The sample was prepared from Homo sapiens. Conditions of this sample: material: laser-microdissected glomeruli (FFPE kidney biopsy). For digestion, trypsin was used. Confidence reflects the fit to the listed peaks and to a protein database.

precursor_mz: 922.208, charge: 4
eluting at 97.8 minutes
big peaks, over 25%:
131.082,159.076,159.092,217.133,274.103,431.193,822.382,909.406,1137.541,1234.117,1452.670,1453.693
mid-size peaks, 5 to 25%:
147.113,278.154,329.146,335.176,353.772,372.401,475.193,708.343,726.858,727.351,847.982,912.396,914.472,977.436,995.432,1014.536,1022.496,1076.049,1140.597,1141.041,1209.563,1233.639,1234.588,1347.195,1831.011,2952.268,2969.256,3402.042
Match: SADMWSFAVLLWELVTREVPFADLSNMEIGMK, 90%
Mods: none; Matched intensity: 52%; Cleavages seen: 12 of 31; From protein: Scaffold protein ILK (ILK, Q13418); Species: Homo sapiens; Measured neutral mass: 3684.803 Da
Assigned peaks: 131.082 is a2, 147.113 is y1, 159.076 is b2, 159.092 is W immonium, 274.103 is b3, 278.154 is y2, 335.176 is y3, 431.193 is internal-PFAD, 708.343 is y6, 726.858 is y13++, 822.382 is y7, 909.406 is y8, 995.432 is b9, 1022.496 is y9, 1137.541 is y10, 1452.670 is y13